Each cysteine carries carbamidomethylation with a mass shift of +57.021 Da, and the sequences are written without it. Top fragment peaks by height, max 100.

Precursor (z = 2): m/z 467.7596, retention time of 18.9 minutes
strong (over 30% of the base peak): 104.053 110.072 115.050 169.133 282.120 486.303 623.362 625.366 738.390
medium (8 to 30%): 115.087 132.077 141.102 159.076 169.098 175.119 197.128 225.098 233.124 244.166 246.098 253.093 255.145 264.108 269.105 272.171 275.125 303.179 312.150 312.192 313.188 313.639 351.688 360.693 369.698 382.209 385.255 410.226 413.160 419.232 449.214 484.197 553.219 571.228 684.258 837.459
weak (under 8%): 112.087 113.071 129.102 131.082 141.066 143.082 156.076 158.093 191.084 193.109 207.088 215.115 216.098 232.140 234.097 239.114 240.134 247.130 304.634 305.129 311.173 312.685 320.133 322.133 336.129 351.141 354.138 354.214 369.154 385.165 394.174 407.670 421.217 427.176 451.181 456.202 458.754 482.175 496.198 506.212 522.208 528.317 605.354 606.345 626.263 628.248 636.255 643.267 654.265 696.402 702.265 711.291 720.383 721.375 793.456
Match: PVDHTLPR, 99%
Monoisotopic mass: 933.5032 Da
Backbone bonds with an ion: 7 of 7
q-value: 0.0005
Peaks accounted for:
* 110.072 = imm(H)
* 112.087 = imm(R-NH3)
* 158.093 = y1-NH3
* 169.133 = a2
* 175.119 = y1
* 197.128 = b2
* 225.098 = int(DH-CO)
* 239.114 = int(HT)
* 253.093 = int(DH)
* 255.145 = y2-NH3
* 272.171 = y2
* 303.179 = y5-H2O++
* 312.192 = int(TLP)
* 336.129 = int(DHT-H2O)
* 354.138 = int(DHT)
* 360.693 = y6-H2O++
* 369.698 = y6++
* 385.255 = y3
* 410.226 = y7-H2O++
* 419.232 = y7++
* 421.217 = a4
* 449.214 = b4
* 458.754 = parent-H2O++
* 486.303 = y4
* 605.354 = y5-H2O
* 623.362 = y5
* 720.383 = y6-H2O
* 738.390 = y6
* 837.459 = y7

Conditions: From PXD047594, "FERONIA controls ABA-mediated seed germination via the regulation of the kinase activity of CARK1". The specimen is from Arabidopsis thaliana. Conditions of this sample: material: immunoprecipitated protein; extract: immunoprecipitation, tryptic digest. Proteins were subjected to digestion with trypsin. Instrument used: Q Exactive HF. Fragmentation used: HCD.